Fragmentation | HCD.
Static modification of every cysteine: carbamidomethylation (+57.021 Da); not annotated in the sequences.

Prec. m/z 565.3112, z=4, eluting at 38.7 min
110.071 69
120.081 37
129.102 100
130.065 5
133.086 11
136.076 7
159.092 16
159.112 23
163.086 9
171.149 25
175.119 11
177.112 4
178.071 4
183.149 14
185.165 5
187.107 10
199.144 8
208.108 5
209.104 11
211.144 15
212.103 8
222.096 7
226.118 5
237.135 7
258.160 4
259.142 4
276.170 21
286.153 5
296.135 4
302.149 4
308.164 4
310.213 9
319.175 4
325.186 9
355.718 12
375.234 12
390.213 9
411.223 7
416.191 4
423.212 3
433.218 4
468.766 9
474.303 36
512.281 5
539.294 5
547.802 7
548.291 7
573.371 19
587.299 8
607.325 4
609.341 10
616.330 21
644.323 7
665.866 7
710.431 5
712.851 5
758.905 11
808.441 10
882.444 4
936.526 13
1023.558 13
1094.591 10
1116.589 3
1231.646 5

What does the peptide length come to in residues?
19 amino acid residues.

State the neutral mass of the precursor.
2257.216 Da. Working: subtract the proton mass 1.00728 from the m/z, then multiply by 4.

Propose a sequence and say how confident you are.
[+43.0058]-FKNPLVWVHASPEHVVVTR [almost certain, 99%]

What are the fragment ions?
110.071 (immonium H); 120.081 (immonium F); 159.092 (immonium W); 163.086 (a1); 171.149 (int VV-CO); 175.119 (y1); 183.149 (int PL-CO); 199.144 (int VV); 208.108 (b3-H2O++); 209.104 (int HA); 211.144 (int PL); 212.103 (int NP); 237.135 (int VH); 258.160 (int VW-CO); 259.142 (y2-NH3); 276.170 (y2); 286.153 (int VW); 296.135 (int HAS); 302.149 (b2-NH3); 310.213 (int PLV); 319.175 (b2); 325.186 (int NPL); 355.718 (y6++); 375.234 (y3); 411.223 (y11+++); 416.191 (b3-NH3); 423.212 (int WVH); 433.218 (b3); 468.766 (y8++); 474.303 (y4); 512.281 (y9++); 539.294 (y14+++); 547.802 (y10++); 573.371 (y5); 607.325 (y11-H2O++); 609.341 (y16+++); 616.330 (y11++); 665.866 (y12++); 710.431 (y6); 758.905 (y13++); 808.441 (y14++); 936.526 (y8); 1023.558 (y9); 1094.591 (y10); 1231.646 (y11)

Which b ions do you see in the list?
b2 and b3.

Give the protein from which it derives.
Inter-alpha-trypsin inhibitor heavy chain H4 (ITIH4, Q14624), residues 787 to 805.

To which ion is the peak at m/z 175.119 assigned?
The peak at m/z 175.119 comes from y1, that is, the last residue (R), charge 1+.

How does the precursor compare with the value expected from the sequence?
Error +1.6 ppm vs. calculated m/z 565.3103.